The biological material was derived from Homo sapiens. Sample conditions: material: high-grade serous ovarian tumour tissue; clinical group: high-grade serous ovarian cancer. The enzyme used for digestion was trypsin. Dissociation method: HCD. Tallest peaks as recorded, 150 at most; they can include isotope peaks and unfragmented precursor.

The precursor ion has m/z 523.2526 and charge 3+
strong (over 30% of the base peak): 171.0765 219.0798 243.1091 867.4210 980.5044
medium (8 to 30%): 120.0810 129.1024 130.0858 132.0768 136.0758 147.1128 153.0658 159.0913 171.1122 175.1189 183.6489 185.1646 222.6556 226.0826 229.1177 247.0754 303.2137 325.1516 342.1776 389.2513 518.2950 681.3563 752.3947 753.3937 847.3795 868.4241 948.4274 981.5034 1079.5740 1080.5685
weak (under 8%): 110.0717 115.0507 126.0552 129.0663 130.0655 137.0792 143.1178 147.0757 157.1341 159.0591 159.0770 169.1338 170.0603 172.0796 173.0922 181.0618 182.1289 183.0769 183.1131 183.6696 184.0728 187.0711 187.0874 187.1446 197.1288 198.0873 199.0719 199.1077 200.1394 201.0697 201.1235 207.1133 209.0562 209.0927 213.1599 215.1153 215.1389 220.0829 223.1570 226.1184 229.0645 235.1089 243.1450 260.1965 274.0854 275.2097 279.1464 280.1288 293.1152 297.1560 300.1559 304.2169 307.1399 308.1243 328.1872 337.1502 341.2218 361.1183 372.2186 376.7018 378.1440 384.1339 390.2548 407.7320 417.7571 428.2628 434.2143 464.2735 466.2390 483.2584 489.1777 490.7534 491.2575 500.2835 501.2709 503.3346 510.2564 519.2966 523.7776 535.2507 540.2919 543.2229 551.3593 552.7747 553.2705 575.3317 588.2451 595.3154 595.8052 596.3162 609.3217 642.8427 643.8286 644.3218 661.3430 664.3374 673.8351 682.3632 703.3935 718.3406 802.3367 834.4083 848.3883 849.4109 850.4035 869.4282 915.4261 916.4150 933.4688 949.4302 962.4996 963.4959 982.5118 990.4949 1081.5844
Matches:
1. DMNQVLDAYENKK, confident, 99%
Modified residues: none | Calculated monoisotopic mass: 1566.7348 Da | Mass error: +0.7 ppm | Explained intensity: 46% | Backbone bonds with an ion: 11 of 12 | Protein's organism: Homo sapiens | Measured neutral mass: 1566.736 Da | Order not fixed by the main ion series: D1-M2
Marked peaks: y1+ +K = 147.1128, y2+ +K = 275.2097, y3+ +N = 389.2513, y4+ +E = 518.2950, y5+ +Y = 681.3563, y6+ +A = 752.3947, y6++ = 376.7018, y7+ +D = 867.4210, y7++ = 434.2143, y8+ +L = 980.5044, y8++ = 490.7534, y9+ +V = 1079.5740, y9++ = 540.2919, y11++ +NQ = 661.3430, b2+ +DM = 247.0754, b3+ +N = 361.1183, b4+ +Q = 489.1777, b5+ +V = 588.2451, y1-H2O+ = 129.1024, y1-NH3+ = 130.0858, y4-H2O+ = 500.2835, y4-NH3+ = 501.2709, y5-NH3+ = 664.3374, y7-H2O+ = 849.4109, y7-NH3+ = 850.4035, y8-H2O+ = 962.4996, y10-H2O++ = 595.3154, y10-NH3++ = 595.8052, y12-NH3++ = 718.3406, b2-H2O+ = 229.0645, a2+ = 219.0798, LDA internal = 300.1559, VLD internal = 328.1872, NQV internal = 342.1776, YENK internal = 535.2507, immonium Y = 136.0758, immonium Y 13C = 137.0792, a2+ 13C = 220.0829, y3+ 13C = 390.2548, y8++ 13C = 491.2575, y4+ 13C = 519.2966, y5+ 13C = 682.3632, y6+ 13C = 753.3937, y7+ 13C = 868.4241, y7+ 13C2 = 869.4282, y8-H2O+ 13C = 963.4959, y8+ 13C = 981.5034, y8+ 13C2 = 982.5118, y9+ 13C = 1080.5685